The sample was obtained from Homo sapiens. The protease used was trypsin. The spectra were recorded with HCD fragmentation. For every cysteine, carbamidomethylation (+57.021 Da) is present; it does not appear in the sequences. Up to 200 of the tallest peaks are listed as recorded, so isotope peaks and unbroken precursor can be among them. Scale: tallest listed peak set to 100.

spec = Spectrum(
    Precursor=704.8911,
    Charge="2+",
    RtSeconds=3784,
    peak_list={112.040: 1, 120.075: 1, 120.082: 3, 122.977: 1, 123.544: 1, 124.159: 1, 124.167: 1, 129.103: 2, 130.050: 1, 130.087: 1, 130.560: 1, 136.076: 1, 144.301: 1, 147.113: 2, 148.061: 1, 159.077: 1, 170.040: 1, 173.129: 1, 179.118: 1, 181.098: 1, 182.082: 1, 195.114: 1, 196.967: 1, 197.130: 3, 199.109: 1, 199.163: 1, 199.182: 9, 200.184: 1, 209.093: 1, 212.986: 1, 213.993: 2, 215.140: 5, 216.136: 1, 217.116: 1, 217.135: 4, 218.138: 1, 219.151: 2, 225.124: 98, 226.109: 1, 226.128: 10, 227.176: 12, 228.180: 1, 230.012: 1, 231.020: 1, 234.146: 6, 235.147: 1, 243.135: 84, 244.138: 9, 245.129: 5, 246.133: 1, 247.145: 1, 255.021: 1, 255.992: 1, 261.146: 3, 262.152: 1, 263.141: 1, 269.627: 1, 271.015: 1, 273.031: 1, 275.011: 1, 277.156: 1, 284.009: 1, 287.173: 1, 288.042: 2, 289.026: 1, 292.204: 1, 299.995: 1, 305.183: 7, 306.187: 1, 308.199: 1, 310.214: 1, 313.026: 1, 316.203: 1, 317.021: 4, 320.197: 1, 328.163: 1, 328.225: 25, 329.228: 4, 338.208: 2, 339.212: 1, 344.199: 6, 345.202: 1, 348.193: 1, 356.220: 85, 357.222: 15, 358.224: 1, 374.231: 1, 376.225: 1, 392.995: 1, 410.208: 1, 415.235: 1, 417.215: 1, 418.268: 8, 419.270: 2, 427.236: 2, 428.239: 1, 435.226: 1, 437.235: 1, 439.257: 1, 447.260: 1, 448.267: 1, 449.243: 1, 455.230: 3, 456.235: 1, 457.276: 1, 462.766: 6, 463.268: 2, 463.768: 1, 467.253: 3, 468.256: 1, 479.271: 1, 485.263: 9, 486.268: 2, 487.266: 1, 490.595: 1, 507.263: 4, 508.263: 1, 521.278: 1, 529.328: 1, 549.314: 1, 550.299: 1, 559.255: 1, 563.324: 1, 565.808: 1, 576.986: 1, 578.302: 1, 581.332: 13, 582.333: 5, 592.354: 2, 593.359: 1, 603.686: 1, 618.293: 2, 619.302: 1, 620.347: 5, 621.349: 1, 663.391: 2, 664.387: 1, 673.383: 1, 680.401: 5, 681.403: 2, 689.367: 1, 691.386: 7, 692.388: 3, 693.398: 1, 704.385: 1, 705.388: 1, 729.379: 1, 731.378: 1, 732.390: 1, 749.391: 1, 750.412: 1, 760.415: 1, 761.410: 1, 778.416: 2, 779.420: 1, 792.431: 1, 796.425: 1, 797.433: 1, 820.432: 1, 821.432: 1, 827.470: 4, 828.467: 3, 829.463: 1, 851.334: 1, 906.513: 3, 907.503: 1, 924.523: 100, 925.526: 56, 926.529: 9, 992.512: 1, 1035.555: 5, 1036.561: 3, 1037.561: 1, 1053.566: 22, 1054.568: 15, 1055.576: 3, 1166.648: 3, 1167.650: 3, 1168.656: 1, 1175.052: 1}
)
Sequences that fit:
- [Acetyl]-SLLEPFVYLASK (0.99)
Elemental formula: C68H105N13O19 | Monoisotopic mass: 1407.7650 Da | Matched intensity: 92% | From protein: NF-kappa-B inhibitor-interacting Ras-like protein 2 (NKIRAS2, Q9NYR9) | Taxon: Homo sapiens | Order taken from the database: none
Annotated peaks: imm(F) at 120.082 | y1-H2O at 129.103 | b1 at 130.050 | y1-NH3 at 130.087 | imm(Y) at 136.076 | y1 at 147.113 | internal-AS at 159.077 | internal-LL-CO at 199.182 | internal-LL-CO 13C at 200.184 | a2 at 215.140 | y2-H2O at 216.136 | internal-PF-CO at 217.135 | internal-PF-CO 13C at 218.138 | internal-FV-CO at 219.151 | b2-H2O at 225.124 | b2-H2O 13C at 226.128 | internal-LL at 227.176 | internal-LL 13C at 228.180 | y2 at 234.146 | internal-VY-CO at 235.147 | b2 at 243.135 | b2 13C at 244.138 | internal-PF at 245.129 | internal-PF 13C at 246.133 | internal-FV at 247.145 | internal-VY at 263.141 | internal-YL at 277.156 | y3-H2O at 287.173 | y3 at 305.183 | y3 13C at 306.187 | a3 at 328.225 | a3 13C at 329.228 | b3-H2O at 338.208 | b3-H2O 13C at 339.212 | internal-PFV at 344.199 | internal-PFV 13C at 345.202 | internal-YLA at 348.193 | b3 at 356.220 | b3 13C at 357.222 | b3 13C2 at 358.224 | internal-VYL at 376.225 | internal-FVY at 410.208 | y4 at 418.268 | y4 13C at 419.270 | internal-YLAS at 435.226 | internal-VYLA at 447.260 | internal-VYLA 13C at 448.267 | y8++ at 462.766 | y8++ 13C at 463.268 | y8++ 13C2 at 463.768 | b4-H2O at 467.253 | b4-H2O 13C at 468.256 | b4 at 485.263 | b4 13C at 486.268 | b4 13C2 at 487.266 | internal-PFVY at 507.263 | internal-PFVY 13C at 508.263 | y5-H2O at 563.324 | y5 at 581.332 | y5 13C at 582.333 | internal-PFVYL at 620.347 | internal-PFVYL 13C at 621.349 | y6 at 680.401 | y6 13C at 681.403 | internal-PFVYLA at 691.386 | internal-PFVYLA 13C at 692.388 | internal-PFVYLA 13C2 at 693.398 | b6 at 729.379 | y7 at 827.470 | y7 13C at 828.467 | y8-H2O at 906.513 | y8-NH3 at 907.503 | y8 at 924.523 | y8 13C at 925.526 | y8 13C2 at 926.529 | y9-H2O at 1035.555 | y9-H2O 13C at 1036.561 | y9-H2O 13C2 at 1037.561 | y9 at 1053.566 | y9 13C at 1054.568 | y9 13C2 at 1055.576 | y10 at 1166.648 | y10 13C at 1167.650 | y10 13C2 at 1168.656